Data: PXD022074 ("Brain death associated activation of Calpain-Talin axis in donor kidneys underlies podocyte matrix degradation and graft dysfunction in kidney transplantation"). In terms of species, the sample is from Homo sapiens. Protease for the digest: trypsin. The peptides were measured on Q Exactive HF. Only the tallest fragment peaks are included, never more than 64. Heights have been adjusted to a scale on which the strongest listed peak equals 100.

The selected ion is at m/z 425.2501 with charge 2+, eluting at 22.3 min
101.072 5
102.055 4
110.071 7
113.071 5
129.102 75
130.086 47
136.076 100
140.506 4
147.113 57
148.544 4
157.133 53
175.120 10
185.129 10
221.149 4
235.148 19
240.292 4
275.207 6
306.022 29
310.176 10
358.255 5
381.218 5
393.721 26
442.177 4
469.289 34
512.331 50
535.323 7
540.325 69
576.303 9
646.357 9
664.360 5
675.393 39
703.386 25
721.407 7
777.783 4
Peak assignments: 101.072 (Q immonium); 129.102 (y1-H2O); 130.086 (y1-NH3); 136.076 (Y immonium); 147.113 (y1); 157.133 (int AL-CO); 185.129 (int AL); 235.148 (b4++); 310.176 (y2); 381.218 (y3); 469.289 (b4); 512.331 (a5); 540.325 (b5); 675.393 (a6); 703.386 (b6)
Ranked matches:
- RALQAYK, weak, 60%
Measured neutral mass: 848.486 Da